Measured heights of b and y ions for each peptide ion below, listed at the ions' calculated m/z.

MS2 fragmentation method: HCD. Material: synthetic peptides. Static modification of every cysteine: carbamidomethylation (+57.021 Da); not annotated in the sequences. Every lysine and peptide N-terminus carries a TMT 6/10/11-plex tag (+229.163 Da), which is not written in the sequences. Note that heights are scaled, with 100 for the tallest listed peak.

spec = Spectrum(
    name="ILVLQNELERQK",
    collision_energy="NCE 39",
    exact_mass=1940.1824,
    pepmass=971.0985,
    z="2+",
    mass=[343.2543, 376.2757, 456.3383, 504.3343, 555.4067, 660.4354, 668.4908, 693.8987, 719.4350, 783.4643, 789.4780, 796.5494, 799.9750, 902.5621, 910.5923, 1031.6046, 1039.6349, 1145.6476, 1273.7062, 1281.7616, 1386.7903, 1485.8586, 1598.9427],
    abundance=[97, 23, 100, 14, 80, 29, 29, 3, 9, 3, 6, 17, 11, 14, 9, 9, 9, 14, 17, 3, 23, 14, 20],
    ann=["b1", "y1", "b2", "y2", "b3", "y3", "b4", "y9²⁺", "b10²⁺", "b11²⁺", "y4", "b5", "y11²⁺", "y5", "b6", "y6", "b7", "y7", "y8", "b9", "y9", "y10", "y11"]
)

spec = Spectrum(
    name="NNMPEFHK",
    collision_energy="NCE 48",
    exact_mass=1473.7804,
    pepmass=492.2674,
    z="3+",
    mass=[257.1710, 330.7052, 344.2131, 376.2757, 458.2561, 513.3347, 589.2966, 660.4031, 686.3493, 815.3919],
    abundance=[17, 1, 38, 59, 100, 16, 23, 3, 2, 4],
    ann=["y2²⁺", "y3²⁺", "b1", "y1", "b2", "y2", "b3", "y3", "b4", "b5"]
)

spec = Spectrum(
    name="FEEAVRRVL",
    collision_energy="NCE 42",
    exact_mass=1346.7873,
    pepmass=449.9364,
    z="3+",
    mass=[132.1019, 231.1703, 321.7241, 357.2427, 377.2386, 387.2714, 421.7640, 481.2689, 486.2853, 506.2812, 543.3726, 635.3238, 706.3609, 805.4293, 971.5632],
    abundance=[7, 5, 1, 18, 73, 15, 11, 11, 6, 100, 1, 57, 19, 4, 1],
    ann=["y1", "y2", "y5²⁺", "y6²⁺", "b1", "y3", "y7²⁺", "b6²⁺", "y8²⁺", "b2", "y4", "b3", "b4", "b5", "y8"]
)

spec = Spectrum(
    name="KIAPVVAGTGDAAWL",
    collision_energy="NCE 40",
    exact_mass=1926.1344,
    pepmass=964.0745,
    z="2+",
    mass=[318.1812, 569.3916, 587.4281, 597.9023, 648.4262, 676.9370, 700.5121, 734.4504, 769.9689, 771.5493, 868.6021, 967.6705, 1066.7389, 1137.7760, 1194.7975, 1467.8936],
    abundance=[14, 90, 100, 60, 12, 5, 55, 60, 5, 74, 7, 38, 24, 14, 5, 7],
    ann=["y2", "b7²⁺", "b1", "b8²⁺", "b9²⁺", "b10²⁺", "b2", "b11²⁺", "b12²⁺", "b3", "b4", "b5", "b6", "b7", "b8", "b11"]
)

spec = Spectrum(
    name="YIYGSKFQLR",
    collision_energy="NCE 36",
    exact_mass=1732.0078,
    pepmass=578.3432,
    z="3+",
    mass=[175.1190, 288.2030, 393.2336, 416.2616, 460.7976, 504.3136, 506.3176, 532.8243, 563.3300, 585.8498, 614.3560, 659.3840, 669.3809, 670.8980, 723.4133, 726.4024, 779.9553, 813.4344, 1064.6414, 1227.7047, 1340.7888],
    abundance=[100, 8, 52, 7, 4, 9, 60, 16, 25, 90, 53, 61, 20, 79, 88, 16, 59, 9, 21, 19, 6],
    ann=["y1", "y2", "b1", "y3", "y5²⁺", "y6²⁺", "b2", "y7²⁺", "y4", "b6²⁺", "y8²⁺", "b7²⁺", "b3", "y9²⁺", "b8²⁺", "b4", "b9²⁺", "b5", "y7", "y8", "y9"]
)

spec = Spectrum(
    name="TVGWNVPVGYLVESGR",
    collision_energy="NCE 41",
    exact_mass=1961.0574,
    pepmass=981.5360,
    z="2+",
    mass=[175.1190, 232.1404, 319.1725, 331.2179, 430.2863, 448.2150, 487.3078, 547.2834, 588.3246, 660.3675, 673.3871, 787.4300, 823.4308, 880.4523, 886.4984, 979.5208, 983.5512, 1076.5735, 1082.6196, 1139.6411, 1175.6418, 1289.6848, 1302.7043, 1415.7885, 1475.7642, 1532.7856, 1631.8540],
    abundance=[31, 10, 50, 94, 41, 11, 59, 11, 1, 9, 35, 100, 5, 14, 45, 5, 2, 57, 2, 6, 11, 11, 2, 1, 4, 11, 5],
    ann=["y1", "y2", "y3", "b1", "b2", "y4", "b3", "y5", "y11²⁺", "y6", "b4", "b5", "y7", "y8", "b6", "y9", "b7", "y10", "b8", "b9", "y11", "y12", "b10", "b11", "y13", "y14", "y15"]
)

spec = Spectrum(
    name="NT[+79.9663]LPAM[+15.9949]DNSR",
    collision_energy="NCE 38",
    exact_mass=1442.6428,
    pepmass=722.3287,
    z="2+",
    mass=[175.1190, 262.1510, 344.2131, 376.1939, 491.2209, 525.2272, 638.3112, 709.2933, 806.3461, 919.4302],
    abundance=[27, 9, 50, 100, 12, 19, 7, 2, 21, 11],
    ann=["y1", "y2", "b1", "y3", "y4", "b2", "b3", "y6", "y7", "y8"]
)

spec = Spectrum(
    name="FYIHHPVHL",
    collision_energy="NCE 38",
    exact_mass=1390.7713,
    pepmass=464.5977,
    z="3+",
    mass=[132.1019, 269.1608, 301.6741, 368.2292, 377.2386, 395.7261, 464.2556, 465.2820, 512.7819, 540.3019, 562.3162, 602.3409, 653.3860, 790.4449, 927.5038],
    abundance=[8, 73, 5, 8, 46, 6, 34, 28, 12, 100, 7, 2, 79, 68, 7],
    ann=["y1", "y2", "y5²⁺", "y3", "b1", "b4²⁺", "b5²⁺", "y4", "b6²⁺", "b2", "b7²⁺", "y5", "b3", "b4", "b5"]
)

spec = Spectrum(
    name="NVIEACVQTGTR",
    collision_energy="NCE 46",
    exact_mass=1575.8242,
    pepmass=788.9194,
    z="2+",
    mass=[175.1190, 276.1666, 333.1881, 344.2131, 434.2358, 443.2816, 556.3656, 562.2944, 617.3165, 661.3628, 685.4082, 756.4453, 821.3934, 892.4305, 916.4760, 1021.4731, 1134.5571, 1233.6256],
    abundance=[39, 4, 9, 100, 8, 58, 31, 4, 1, 5, 48, 22, 2, 10, 8, 5, 3, 1],
    ann=["y1", "y2", "y3", "b1", "y4", "b2", "b3", "y5", "y11²⁺", "y6", "b4", "b5", "y7", "y8", "b6", "y9", "y10", "y11"]
)

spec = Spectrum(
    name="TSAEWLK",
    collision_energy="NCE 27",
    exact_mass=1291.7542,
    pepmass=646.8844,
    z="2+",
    mass=[331.2179, 376.2757, 418.2499, 489.2870, 489.3598, 618.3297, 675.4391, 804.4089, 875.5188, 917.4930, 962.5508],
    abundance=[65, 93, 25, 31, 39, 100, 74, 30, 13, 30, 41],
    ann=["b1", "y1", "b2", "b3", "y2", "b4", "y3", "b5", "y5", "b6", "y6"]
)

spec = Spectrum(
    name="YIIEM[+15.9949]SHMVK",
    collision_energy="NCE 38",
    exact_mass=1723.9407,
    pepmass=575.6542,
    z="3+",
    mass=[372.2254, 376.2757, 393.2336, 415.7414, 475.3441, 489.2591, 506.3176, 560.2889, 606.3846, 619.4017, 625.8092, 666.8645, 743.4435, 748.4443, 830.4756, 895.4797, 982.5117],
    abundance=[24, 66, 17, 7, 100, 2, 37, 9, 93, 33, 3, 2, 14, 44, 8, 9, 9],
    ann=["y4²⁺", "y1", "b1", "y5²⁺", "y2", "y6²⁺", "b2", "b7²⁺", "y3", "b3", "b8²⁺", "y9²⁺", "y4", "b4", "y5", "b5", "b6"]
)

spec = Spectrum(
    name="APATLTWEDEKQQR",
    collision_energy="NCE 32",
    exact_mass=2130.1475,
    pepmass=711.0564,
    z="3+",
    mass=[175.1190, 301.2073, 303.1775, 394.7506, 398.2601, 431.2361, 459.2719, 469.2972, 516.7854, 570.3448, 581.3067, 674.3464, 683.4290, 724.8702, 781.4122, 784.4766, 788.4940, 831.9361, 850.9666, 867.4547, 914.9959, 915.9810, 970.5559, 979.0252, 1032.5636, 1099.5985, 1161.6061, 1214.6255, 1343.6681, 1347.6854, 1448.7332],
    abundance=[26, 90, 5, 30, 1, 5, 89, 8, 24, 18, 4, 9, 18, 8, 4, 21, 4, 7, 9, 4, 7, 100, 4, 21, 7, 7, 7, 19, 3, 5, 4],
    ann=["y1", "b1", "y2", "y4²⁺", "b2", "y3", "y5²⁺", "b3", "y6²⁺", "b4", "y7²⁺", "y8²⁺", "b5", "y9²⁺", "y10²⁺", "b6", "y4", "y11²⁺", "b11²⁺", "y12²⁺", "b12²⁺", "y13²⁺", "b7", "b13²⁺", "y6", "b8", "y7", "b9", "b10", "y8", "y9"]
)

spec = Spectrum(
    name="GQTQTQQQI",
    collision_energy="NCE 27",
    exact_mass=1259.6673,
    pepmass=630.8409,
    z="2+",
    mass=[132.1019, 260.1605, 388.2191, 415.2502, 516.2979, 644.3565, 745.4042, 873.4628, 1001.5214],
    abundance=[4, 36, 16, 10, 15, 79, 57, 100, 67],
    ann=["y1", "y2", "y3", "b2", "b3", "b4", "b5", "b6", "b7"]
)

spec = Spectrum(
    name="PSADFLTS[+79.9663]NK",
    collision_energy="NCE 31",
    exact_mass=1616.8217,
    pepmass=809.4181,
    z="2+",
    mass=[376.2757, 414.2550, 485.2921, 490.3187, 600.3190, 657.3170, 747.3875, 860.4716, 961.5192],
    abundance=[46, 22, 14, 29, 100, 2, 36, 36, 8],
    ann=["y1", "b2", "b3", "y2", "b4", "y3", "b5", "b6", "b7"]
)